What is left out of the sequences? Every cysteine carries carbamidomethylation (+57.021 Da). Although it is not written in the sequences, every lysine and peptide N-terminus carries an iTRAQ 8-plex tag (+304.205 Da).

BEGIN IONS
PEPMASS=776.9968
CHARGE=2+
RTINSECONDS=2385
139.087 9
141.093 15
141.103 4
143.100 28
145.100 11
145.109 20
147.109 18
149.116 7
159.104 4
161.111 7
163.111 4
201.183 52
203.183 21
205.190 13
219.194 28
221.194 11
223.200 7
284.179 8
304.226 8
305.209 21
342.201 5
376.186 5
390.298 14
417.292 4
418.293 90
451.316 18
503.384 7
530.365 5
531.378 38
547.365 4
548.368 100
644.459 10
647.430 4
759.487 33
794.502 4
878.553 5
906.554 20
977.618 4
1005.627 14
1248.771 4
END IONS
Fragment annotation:
| m/z | ion |
|---|---|
| 451.32 | y1 +K |
| 548.37 | y2 +P |
| 647.43 | y3 +V |
| 794.50 | y4 +F |
| 418.29 | b1 +L |
| 531.38 | b2 +I |
| 644.46 | b3 +I |
| 759.49 | b4 +D |
| 906.55 | b5 +F |
| 1005.63 | b6 +V |
| 390.30 | a1 |
| 503.38 | a2 |
| 342.20 | internal IID |
| 376.19 | internal IDF |
| 305.21 | whole tag |
Leading candidate: LIIDFVPK
How sure: very high, 99%
Alternatives: n/a
Mods: only the fixed ones; Chemical formula: C61[13C]14H125N15[15N]2O17; Calculated monoisotopic mass: 1551.9850 Da; Share of listed intensity explained: 56%; Protein: Tic22-like protein (MAE_38380, B0JPT6); Residues the ladder does not order: none

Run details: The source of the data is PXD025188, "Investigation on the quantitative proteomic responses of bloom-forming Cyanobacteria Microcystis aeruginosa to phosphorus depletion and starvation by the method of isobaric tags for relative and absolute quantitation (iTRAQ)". Biological source: Microcystis aeruginosa. Conditions of this sample: strain: FACHB-905; material: cells; medium: BG-11 with varied phosphorus; time: 7 days; mixed conditions: phosphorus 5.4 mg/L (2 replicates), 0.054 mg/L (3 replicates), 0 mg/L (3 replicates); fraction: SCX fraction 5. Digestion protease: trypsin. MS2 spectra: HCD, acquired on Q Exactive HF.